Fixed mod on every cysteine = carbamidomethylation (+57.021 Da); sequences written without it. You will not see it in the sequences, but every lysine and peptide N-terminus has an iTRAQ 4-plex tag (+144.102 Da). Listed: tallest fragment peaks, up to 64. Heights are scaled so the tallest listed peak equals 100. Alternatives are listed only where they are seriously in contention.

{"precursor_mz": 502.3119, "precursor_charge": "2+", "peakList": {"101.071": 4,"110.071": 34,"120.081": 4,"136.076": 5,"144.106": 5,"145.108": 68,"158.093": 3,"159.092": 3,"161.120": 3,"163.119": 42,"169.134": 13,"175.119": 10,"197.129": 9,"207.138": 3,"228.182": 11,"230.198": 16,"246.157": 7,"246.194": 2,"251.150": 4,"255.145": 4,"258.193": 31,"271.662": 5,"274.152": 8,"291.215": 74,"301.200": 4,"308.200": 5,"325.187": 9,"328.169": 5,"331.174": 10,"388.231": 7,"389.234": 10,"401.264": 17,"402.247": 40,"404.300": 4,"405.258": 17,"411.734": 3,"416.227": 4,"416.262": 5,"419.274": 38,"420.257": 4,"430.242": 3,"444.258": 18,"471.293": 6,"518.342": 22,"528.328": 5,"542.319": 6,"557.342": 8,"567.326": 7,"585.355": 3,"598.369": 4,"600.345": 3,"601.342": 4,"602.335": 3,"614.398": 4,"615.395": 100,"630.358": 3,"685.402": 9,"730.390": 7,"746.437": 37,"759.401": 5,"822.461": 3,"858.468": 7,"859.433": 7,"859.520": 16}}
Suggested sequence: LMPVAGK, 65%
Annotation: 291.215 -> y_1 | 419.274 -> y_3 | 518.342 -> y_4 | 615.395 -> y_5 | 308.200 -> y_5++ | 746.437 -> y_6 | 258.193 -> b_1 | 389.234 -> b_2 | 585.355 -> b_4 | 401.264 -> y_3-H2O | 402.247 -> y_3-NH3 | 598.369 -> y_5-NH3 | 230.198 -> a_1 | 169.134 -> internal PV-CO | 197.129 -> internal PV | 325.187 -> internal PVAG | 328.169 -> internal MPV | 145.108 -> whole tag

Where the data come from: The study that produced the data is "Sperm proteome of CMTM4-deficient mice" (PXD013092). Sample origin: Mus musculus. Sample conditions: material: sperm; itraq mix: Cmtm4 knockout and wild type. For digestion, trypsin was used. Instrument = Q Exactive.